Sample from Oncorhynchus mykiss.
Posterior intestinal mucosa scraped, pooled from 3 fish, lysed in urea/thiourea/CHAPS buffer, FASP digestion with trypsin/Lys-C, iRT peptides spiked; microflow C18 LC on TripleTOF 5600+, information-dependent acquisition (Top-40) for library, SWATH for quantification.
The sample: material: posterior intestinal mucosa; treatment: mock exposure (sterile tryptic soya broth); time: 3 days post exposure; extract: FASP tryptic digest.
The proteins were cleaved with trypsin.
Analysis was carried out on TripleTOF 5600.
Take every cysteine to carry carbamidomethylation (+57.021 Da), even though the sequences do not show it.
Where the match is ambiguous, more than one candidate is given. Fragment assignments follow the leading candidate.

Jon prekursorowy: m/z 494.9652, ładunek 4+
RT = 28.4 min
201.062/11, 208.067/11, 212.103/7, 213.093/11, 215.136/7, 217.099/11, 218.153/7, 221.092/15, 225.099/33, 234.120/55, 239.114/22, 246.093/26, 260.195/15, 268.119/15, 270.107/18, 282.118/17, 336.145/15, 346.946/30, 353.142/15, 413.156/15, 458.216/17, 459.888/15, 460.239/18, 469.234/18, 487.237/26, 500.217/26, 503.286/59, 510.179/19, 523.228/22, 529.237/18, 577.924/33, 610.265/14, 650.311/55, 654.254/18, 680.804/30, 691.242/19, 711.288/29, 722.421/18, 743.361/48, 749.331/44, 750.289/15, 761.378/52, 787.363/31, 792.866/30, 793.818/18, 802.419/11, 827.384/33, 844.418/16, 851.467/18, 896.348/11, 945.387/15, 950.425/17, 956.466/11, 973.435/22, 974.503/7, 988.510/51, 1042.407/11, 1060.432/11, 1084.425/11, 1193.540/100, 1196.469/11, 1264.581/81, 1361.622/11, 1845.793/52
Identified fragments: {"260.195": "y2 +IK", "650.311": "y5 +CET", "787.363": "y6 +H", "950.425": "y7 +Y", "680.804": "y11++", "749.331": "y12++ +H", "577.924": "y14+++ +FS", "1845.793": "y15 +N", "246.093": "b2 +MN"}
Plausible peptides:
1) MNFSHGSHEYHCETIK	very high, 99%
Mods: only the fixed ones
Formula: C84H121N25O27S2
Monoisotopic mass: 1975.8305 Da
Mass error: +0.6 ppm
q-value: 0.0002